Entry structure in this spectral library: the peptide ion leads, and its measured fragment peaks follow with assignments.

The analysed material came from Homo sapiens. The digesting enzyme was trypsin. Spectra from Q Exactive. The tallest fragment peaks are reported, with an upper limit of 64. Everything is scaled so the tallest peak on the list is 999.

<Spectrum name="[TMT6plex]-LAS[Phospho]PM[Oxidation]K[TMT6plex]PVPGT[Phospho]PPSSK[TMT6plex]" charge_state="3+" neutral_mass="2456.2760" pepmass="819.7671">
<peaks>
  <pt mz="110.07" intensity="70"/>
  <pt mz="155.13" intensity="55"/>
  <pt mz="169.13" intensity="34"/>
  <pt mz="173.15" intensity="113"/>
  <pt mz="175.12" intensity="52"/>
  <pt mz="181.10" intensity="59"/>
  <pt mz="186.15" intensity="67"/>
  <pt mz="210.12" intensity="34"/>
  <pt mz="230.17" intensity="999" annotation="cleaved tag"/>
  <pt mz="238.12" intensity="80"/>
  <pt mz="248.18" intensity="87"/>
  <pt mz="301.24" intensity="50"/>
  <pt mz="313.24" intensity="50"/>
  <pt mz="315.26" intensity="202" annotation="a1"/>
  <pt mz="324.20" intensity="47" annotation="y4++"/>
  <pt mz="343.25" intensity="238" annotation="b1"/>
  <pt mz="372.73" intensity="126" annotation="y5++"/>
  <pt mz="376.28" intensity="135" annotation="y1"/>
  <pt mz="386.30" intensity="54" annotation="a2"/>
  <pt mz="414.24" intensity="41" annotation="y6-H3PO4++"/>
  <pt mz="414.29" intensity="129" annotation="b2"/>
  <pt mz="463.31" intensity="110" annotation="y2"/>
  <pt mz="483.31" intensity="517" annotation="b3-H3PO4"/>
  <pt mz="496.84" intensity="46"/>
  <pt mz="501.32" intensity="66"/>
  <pt mz="510.83" intensity="158"/>
  <pt mz="519.84" intensity="79"/>
  <pt mz="542.83" intensity="39" annotation="b6-H3PO4++"/>
  <pt mz="550.34" intensity="116" annotation="y3"/>
  <pt mz="559.82" intensity="66"/>
  <pt mz="590.33" intensity="42"/>
  <pt mz="594.90" intensity="143"/>
  <pt mz="603.90" intensity="103"/>
  <pt mz="608.89" intensity="165"/>
  <pt mz="617.90" intensity="117"/>
  <pt mz="626.90" intensity="65"/>
  <pt mz="635.90" intensity="39"/>
  <pt mz="640.89" intensity="66" annotation="b8-H3PO4++"/>
  <pt mz="641.40" intensity="74" annotation="b8-H3PO4++ 13C"/>
  <pt mz="647.39" intensity="347" annotation="y4"/>
  <pt mz="649.90" intensity="33"/>
  <pt mz="680.43" intensity="43"/>
  <pt mz="726.43" intensity="66" annotation="y5-H2O"/>
  <pt mz="727.45" intensity="150"/>
  <pt mz="733.45" intensity="58"/>
  <pt mz="734.48" intensity="54"/>
  <pt mz="736.46" intensity="68"/>
  <pt mz="739.12" intensity="53"/>
  <pt mz="739.45" intensity="112"/>
  <pt mz="744.44" intensity="864" annotation="y5"/>
  <pt mz="745.12" intensity="32"/>
  <pt mz="759.45" intensity="42"/>
  <pt mz="827.48" intensity="161" annotation="y6-H3PO4"/>
  <pt mz="858.01" intensity="35"/>
  <pt mz="866.54" intensity="33"/>
  <pt mz="884.50" intensity="37" annotation="y7-H3PO4"/>
  <pt mz="899.52" intensity="31"/>
  <pt mz="981.55" intensity="144" annotation="y8-H3PO4"/>
  <pt mz="999.57" intensity="102"/>
  <pt mz="1022.11" intensity="37"/>
  <pt mz="1022.61" intensity="61"/>
  <pt mz="1031.61" intensity="37"/>
  <pt mz="1177.67" intensity="63" annotation="y10-H3PO4"/>
  <pt mz="1299.77" intensity="42"/>
</peaks>
</Spectrum>
Assignment confidence: 99%

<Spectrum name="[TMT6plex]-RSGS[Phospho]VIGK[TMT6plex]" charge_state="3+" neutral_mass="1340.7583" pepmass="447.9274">
<peaks>
  <pt mz="110.07" intensity="142"/>
  <pt mz="112.05" intensity="73"/>
  <pt mz="112.09" intensity="108" annotation="imm R-NH3"/>
  <pt mz="115.09" intensity="85"/>
  <pt mz="124.08" intensity="91"/>
  <pt mz="141.10" intensity="99"/>
  <pt mz="167.05" intensity="68"/>
  <pt mz="173.15" intensity="96"/>
  <pt mz="175.12" intensity="123"/>
  <pt mz="176.16" intensity="86"/>
  <pt mz="186.15" intensity="78"/>
  <pt mz="193.64" intensity="157" annotation="b1++"/>
  <pt mz="223.16" intensity="124"/>
  <pt mz="230.17" intensity="850" annotation="cleaved tag"/>
  <pt mz="237.15" intensity="82" annotation="b2++"/>
  <pt mz="247.20" intensity="119"/>
  <pt mz="248.18" intensity="233"/>
  <pt mz="251.67" intensity="288"/>
  <pt mz="263.68" intensity="69"/>
  <pt mz="265.67" intensity="212" annotation="b3++"/>
  <pt mz="269.17" intensity="69"/>
  <pt mz="279.18" intensity="88"/>
  <pt mz="286.18" intensity="106"/>
  <pt mz="295.18" intensity="102"/>
  <pt mz="300.18" intensity="729" annotation="b4-H3PO4++"/>
  <pt mz="317.68" intensity="69"/>
  <pt mz="327.20" intensity="165"/>
  <pt mz="334.81" intensity="108"/>
  <pt mz="335.71" intensity="362"/>
  <pt mz="344.25" intensity="95"/>
  <pt mz="349.71" intensity="78" annotation="b5-H3PO4++"/>
  <pt mz="358.26" intensity="68" annotation="y1-H2O"/>
  <pt mz="360.03" intensity="74"/>
  <pt mz="361.02" intensity="70"/>
  <pt mz="362.02" intensity="147"/>
  <pt mz="376.27" intensity="380" annotation="y1"/>
  <pt mz="386.27" intensity="60" annotation="b1"/>
  <pt mz="392.25" intensity="143"/>
  <pt mz="415.27" intensity="559" annotation="precursor-H3PO4+++"/>
  <pt mz="421.27" intensity="312"/>
  <pt mz="433.30" intensity="999" annotation="y2"/>
  <pt mz="443.77" intensity="80"/>
  <pt mz="473.33" intensity="70"/>
  <pt mz="504.33" intensity="92"/>
  <pt mz="513.30" intensity="83" annotation="b3-NH3"/>
  <pt mz="530.32" intensity="87" annotation="b3"/>
  <pt mz="543.33" intensity="73"/>
  <pt mz="543.83" intensity="124"/>
  <pt mz="545.34" intensity="187"/>
  <pt mz="546.38" intensity="325" annotation="y3"/>
  <pt mz="554.35" intensity="61"/>
  <pt mz="554.39" intensity="60"/>
  <pt mz="556.36" intensity="65"/>
  <pt mz="582.32" intensity="200"/>
  <pt mz="592.37" intensity="58"/>
  <pt mz="599.34" intensity="71" annotation="b4-H3PO4"/>
  <pt mz="600.33" intensity="90"/>
  <pt mz="610.37" intensity="71"/>
  <pt mz="645.45" intensity="72" annotation="y4"/>
  <pt mz="653.39" intensity="144"/>
  <pt mz="670.42" intensity="123"/>
  <pt mz="681.38" intensity="175"/>
  <pt mz="698.42" intensity="85" annotation="b5-H3PO4"/>
  <pt mz="783.50" intensity="68"/>
</peaks>
</Spectrum>
Assignment confidence: 99%

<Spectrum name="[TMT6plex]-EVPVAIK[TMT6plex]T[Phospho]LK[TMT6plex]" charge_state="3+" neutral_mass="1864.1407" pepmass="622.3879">
<peaks>
  <pt mz="110.07" intensity="173"/>
  <pt mz="112.05" intensity="53"/>
  <pt mz="113.12" intensity="102"/>
  <pt mz="120.08" intensity="76"/>
  <pt mz="136.06" intensity="182"/>
  <pt mz="136.08" intensity="111"/>
  <pt mz="155.13" intensity="46"/>
  <pt mz="169.13" intensity="62"/>
  <pt mz="173.15" intensity="141"/>
  <pt mz="175.12" intensity="52"/>
  <pt mz="176.16" intensity="59"/>
  <pt mz="186.15" intensity="107"/>
  <pt mz="188.16" intensity="35"/>
  <pt mz="197.13" intensity="67"/>
  <pt mz="229.17" intensity="42"/>
  <pt mz="230.17" intensity="999" annotation="cleaved tag"/>
  <pt mz="248.18" intensity="221"/>
  <pt mz="268.17" intensity="81" annotation="internal-PVA"/>
  <pt mz="301.21" intensity="56"/>
  <pt mz="301.24" intensity="36"/>
  <pt mz="329.24" intensity="60"/>
  <pt mz="331.22" intensity="161" annotation="a1"/>
  <pt mz="359.21" intensity="510" annotation="b1"/>
  <pt mz="376.27" intensity="263" annotation="y1"/>
  <pt mz="430.29" intensity="149" annotation="a2"/>
  <pt mz="442.32" intensity="56"/>
  <pt mz="458.28" intensity="350" annotation="b2"/>
  <pt mz="473.33" intensity="44"/>
  <pt mz="483.26" intensity="37"/>
  <pt mz="489.36" intensity="127" annotation="y2"/>
  <pt mz="515.30" intensity="81"/>
  <pt mz="521.87" intensity="33" annotation="y5-H3PO4++"/>
  <pt mz="537.79" intensity="58"/>
  <pt mz="551.79" intensity="108"/>
  <pt mz="555.34" intensity="33" annotation="b3"/>
  <pt mz="557.39" intensity="80" annotation="y6-H3PO4++"/>
  <pt mz="572.40" intensity="112" annotation="y3-H3PO4"/>
  <pt mz="573.36" intensity="90"/>
  <pt mz="582.36" intensity="70"/>
  <pt mz="589.73" intensity="298" annotation="precursor-H3PO4+++"/>
  <pt mz="595.73" intensity="258"/>
  <pt mz="608.33" intensity="50"/>
  <pt mz="614.37" intensity="53"/>
  <pt mz="626.41" intensity="34"/>
  <pt mz="639.91" intensity="68" annotation="b8-H3PO4++"/>
  <pt mz="654.40" intensity="63" annotation="b4"/>
  <pt mz="655.45" intensity="222" annotation="y8-H3PO4++"/>
  <pt mz="664.46" intensity="101"/>
  <pt mz="704.99" intensity="43" annotation="y9-H3PO4++"/>
  <pt mz="725.44" intensity="102" annotation="b5"/>
  <pt mz="738.51" intensity="36" annotation="internal-PVAIK[TMT6plex]"/>
  <pt mz="775.53" intensity="52"/>
  <pt mz="777.44" intensity="42"/>
  <pt mz="805.52" intensity="92"/>
  <pt mz="807.03" intensity="156"/>
  <pt mz="814.53" intensity="48"/>
  <pt mz="815.54" intensity="50"/>
  <pt mz="816.03" intensity="86"/>
  <pt mz="821.55" intensity="35"/>
  <pt mz="838.52" intensity="59" annotation="b6"/>
  <pt mz="959.67" intensity="35"/>
  <pt mz="1152.76" intensity="56"/>
  <pt mz="1155.78" intensity="108"/>
  <pt mz="1458.94" intensity="51"/>
</peaks>
</Spectrum>
Assignment confidence: 99%

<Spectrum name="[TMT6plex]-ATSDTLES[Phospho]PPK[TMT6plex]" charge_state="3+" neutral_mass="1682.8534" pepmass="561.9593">
<peaks>
  <pt mz="110.07" intensity="42"/>
  <pt mz="112.09" intensity="28"/>
  <pt mz="139.09" intensity="151"/>
  <pt mz="153.07" intensity="24"/>
  <pt mz="158.09" intensity="25"/>
  <pt mz="167.08" intensity="322"/>
  <pt mz="173.15" intensity="39"/>
  <pt mz="175.12" intensity="72"/>
  <pt mz="176.16" intensity="25"/>
  <pt mz="181.06" intensity="32"/>
  <pt mz="186.15" intensity="24"/>
  <pt mz="195.08" intensity="62"/>
  <pt mz="222.12" intensity="22"/>
  <pt mz="230.17" intensity="435" annotation="cleaved tag"/>
  <pt mz="237.17" intensity="70" annotation="y2++"/>
  <pt mz="243.17" intensity="34"/>
  <pt mz="250.12" intensity="441"/>
  <pt mz="250.18" intensity="37"/>
  <pt mz="264.13" intensity="41"/>
  <pt mz="268.13" intensity="23"/>
  <pt mz="271.70" intensity="21"/>
  <pt mz="273.21" intensity="68" annotation="a1"/>
  <pt mz="277.14" intensity="34"/>
  <pt mz="278.11" intensity="29"/>
  <pt mz="282.69" intensity="30"/>
  <pt mz="285.69" intensity="67" annotation="y3++"/>
  <pt mz="301.21" intensity="99" annotation="b1"/>
  <pt mz="320.20" intensity="45" annotation="y4-H3PO4++"/>
  <pt mz="329.24" intensity="52"/>
  <pt mz="330.18" intensity="22"/>
  <pt mz="359.21" intensity="34"/>
  <pt mz="368.19" intensity="32"/>
  <pt mz="374.26" intensity="22" annotation="a2"/>
  <pt mz="376.27" intensity="339" annotation="y1"/>
  <pt mz="402.25" intensity="74" annotation="b2"/>
  <pt mz="405.21" intensity="129"/>
  <pt mz="458.28" intensity="40"/>
  <pt mz="461.29" intensity="26" annotation="a3"/>
  <pt mz="471.28" intensity="33" annotation="b3-H2O"/>
  <pt mz="473.33" intensity="999" annotation="y2"/>
  <pt mz="479.20" intensity="29"/>
  <pt mz="489.29" intensity="72" annotation="b3"/>
  <pt mz="495.31" intensity="46"/>
  <pt mz="506.31" intensity="25"/>
  <pt mz="532.33" intensity="46"/>
  <pt mz="544.33" intensity="21"/>
  <pt mz="550.24" intensity="29"/>
  <pt mz="570.38" intensity="73" annotation="y3"/>
  <pt mz="604.31" intensity="795" annotation="b4"/>
  <pt mz="639.40" intensity="32" annotation="y4-H3PO4"/>
  <pt mz="649.39" intensity="47"/>
  <pt mz="661.33" intensity="85"/>
  <pt mz="667.40" intensity="46"/>
  <pt mz="677.37" intensity="111" annotation="a5"/>
  <pt mz="679.28" intensity="29"/>
  <pt mz="687.35" intensity="139" annotation="b5-H2O"/>
  <pt mz="705.36" intensity="416" annotation="b5"/>
  <pt mz="750.43" intensity="113"/>
  <pt mz="768.44" intensity="69" annotation="y5-H3PO4"/>
  <pt mz="772.44" intensity="24"/>
  <pt mz="790.45" intensity="57" annotation="a6"/>
  <pt mz="800.43" intensity="27" annotation="b6-H2O"/>
  <pt mz="818.44" intensity="72" annotation="b6"/>
  <pt mz="1016.50" intensity="29" annotation="b8-H3PO4"/>
</peaks>
</Spectrum>
Assignment confidence: 99%

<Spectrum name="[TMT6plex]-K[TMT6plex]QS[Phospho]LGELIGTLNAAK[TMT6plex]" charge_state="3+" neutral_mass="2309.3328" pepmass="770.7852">
<peaks>
  <pt mz="173.15" intensity="96"/>
  <pt mz="176.16" intensity="49"/>
  <pt mz="186.15" intensity="48"/>
  <pt mz="228.13" intensity="47" annotation="internal-LN"/>
  <pt mz="230.17" intensity="683" annotation="cleaved tag"/>
  <pt mz="254.15" intensity="65" annotation="internal-IGT-H2O"/>
  <pt mz="272.16" intensity="52" annotation="internal-IGT"/>
  <pt mz="280.22" intensity="121"/>
  <pt mz="294.22" intensity="78" annotation="b1++"/>
  <pt mz="344.25" intensity="115"/>
  <pt mz="358.25" intensity="137" annotation="b2++"/>
  <pt mz="376.27" intensity="491" annotation="y1"/>
  <pt mz="387.76" intensity="49"/>
  <pt mz="392.76" intensity="421" annotation="b3-H3PO4++"/>
  <pt mz="401.76" intensity="89"/>
  <pt mz="435.30" intensity="165"/>
  <pt mz="444.31" intensity="53"/>
  <pt mz="447.31" intensity="457" annotation="y2"/>
  <pt mz="449.30" intensity="174" annotation="b4-H3PO4++"/>
  <pt mz="477.81" intensity="164" annotation="b5-H3PO4++"/>
  <pt mz="486.81" intensity="59"/>
  <pt mz="487.32" intensity="59"/>
  <pt mz="518.35" intensity="370" annotation="y3"/>
  <pt mz="528.33" intensity="494"/>
  <pt mz="537.34" intensity="144"/>
  <pt mz="541.83" intensity="64"/>
  <pt mz="542.33" intensity="999" annotation="b6-H3PO4++"/>
  <pt mz="551.34" intensity="441"/>
  <pt mz="575.87" intensity="50"/>
  <pt mz="577.32" intensity="69"/>
  <pt mz="584.87" intensity="368"/>
  <pt mz="587.43" intensity="140" annotation="b1"/>
  <pt mz="591.32" intensity="205" annotation="b6++"/>
  <pt mz="593.88" intensity="60"/>
  <pt mz="598.87" intensity="479" annotation="b7-H3PO4++"/>
  <pt mz="607.88" intensity="173"/>
  <pt mz="615.36" intensity="77" annotation="y4-NH3"/>
  <pt mz="632.39" intensity="550" annotation="y4"/>
  <pt mz="633.86" intensity="70"/>
  <pt mz="641.41" intensity="100"/>
  <pt mz="643.36" intensity="53"/>
  <pt mz="647.86" intensity="92" annotation="b7++"/>
  <pt mz="655.41" intensity="161" annotation="b8-H3PO4++"/>
  <pt mz="664.42" intensity="63"/>
  <pt mz="683.92" intensity="137" annotation="b9-H3PO4++"/>
  <pt mz="684.42" intensity="143" annotation="b9-H3PO4++ 13C"/>
  <pt mz="715.48" intensity="85" annotation="b2"/>
  <pt mz="720.45" intensity="44"/>
  <pt mz="720.95" intensity="53"/>
  <pt mz="725.44" intensity="182"/>
  <pt mz="734.45" intensity="113" annotation="b10-H3PO4++"/>
  <pt mz="738.45" intensity="67"/>
  <pt mz="745.47" intensity="195" annotation="y5"/>
  <pt mz="784.51" intensity="74" annotation="b3-H3PO4"/>
  <pt mz="846.52" intensity="117" annotation="y6"/>
  <pt mz="886.52" intensity="51" annotation="y7-NH3"/>
  <pt mz="903.54" intensity="426" annotation="y7"/>
  <pt mz="1016.63" intensity="108" annotation="y8"/>
  <pt mz="1029.62" intensity="59"/>
  <pt mz="1055.66" intensity="66"/>
  <pt mz="1083.65" intensity="163" annotation="b6-H3PO4"/>
  <pt mz="1101.66" intensity="65"/>
  <pt mz="1168.74" intensity="49"/>
  <pt mz="1196.73" intensity="53" annotation="b7-H3PO4"/>
</peaks>
</Spectrum>
Assignment confidence: 99%